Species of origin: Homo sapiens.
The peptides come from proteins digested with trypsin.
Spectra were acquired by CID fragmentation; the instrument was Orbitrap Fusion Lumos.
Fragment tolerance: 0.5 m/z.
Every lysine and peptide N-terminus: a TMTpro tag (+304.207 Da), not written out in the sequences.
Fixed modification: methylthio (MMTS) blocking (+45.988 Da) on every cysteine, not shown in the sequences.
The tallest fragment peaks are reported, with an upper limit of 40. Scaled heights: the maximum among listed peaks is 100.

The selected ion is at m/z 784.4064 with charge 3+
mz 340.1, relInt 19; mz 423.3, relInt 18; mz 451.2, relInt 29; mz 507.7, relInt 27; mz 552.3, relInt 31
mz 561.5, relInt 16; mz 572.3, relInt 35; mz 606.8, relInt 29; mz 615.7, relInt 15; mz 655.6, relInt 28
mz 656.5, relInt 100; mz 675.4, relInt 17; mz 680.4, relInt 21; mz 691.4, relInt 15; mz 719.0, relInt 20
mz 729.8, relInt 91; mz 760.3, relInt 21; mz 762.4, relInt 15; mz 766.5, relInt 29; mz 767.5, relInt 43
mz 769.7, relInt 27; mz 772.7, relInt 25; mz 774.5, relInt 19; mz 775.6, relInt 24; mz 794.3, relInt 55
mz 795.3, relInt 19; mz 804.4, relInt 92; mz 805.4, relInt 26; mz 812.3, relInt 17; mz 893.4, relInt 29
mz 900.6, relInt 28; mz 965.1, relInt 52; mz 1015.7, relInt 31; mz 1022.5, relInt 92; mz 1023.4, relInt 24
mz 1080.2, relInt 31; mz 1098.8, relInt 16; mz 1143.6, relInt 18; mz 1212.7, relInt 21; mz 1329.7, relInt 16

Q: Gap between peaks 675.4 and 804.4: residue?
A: Here the gap is 129.0, a match for glutamate (E) with its residue mass of 129.0.

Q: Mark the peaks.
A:
423.3 → y3 +TFR
552.3 → y4 +E
680.4 → y5 +Q
794.3 → y6 +N
893.4 → y7 +V
1022.5 → y8 +E
561.5 → y9++ +V
774.5 → y13++
675.4 → b3 +EIQ
804.4 → b4 +E
451.2 → b5++ +P
1143.6 → b7 +LE
572.3 → b7++
615.7 → b8++ +S
1329.7 → b9 +V
729.8 → b10++ +E
900.6 → b13++ +VNQ
965.1 → b14++ +E
1015.7 → b15++ +T
606.8 → b8-H2O++
656.5 → b9-H2O++
1080.2 → b16-H2O++
795.3 → y6 iso1
805.4 → b4 iso1
1023.4 → y8 iso1

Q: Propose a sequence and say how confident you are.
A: EIQEPLESVEVNQETFR (0.99)

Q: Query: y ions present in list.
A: y3, y4, y5, y6, y7, y8, y9 and y13.

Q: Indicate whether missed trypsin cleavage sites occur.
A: None present.

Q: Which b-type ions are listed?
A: b3, b4, b5, b7, b8, b9, b10, b13, b14 and b15.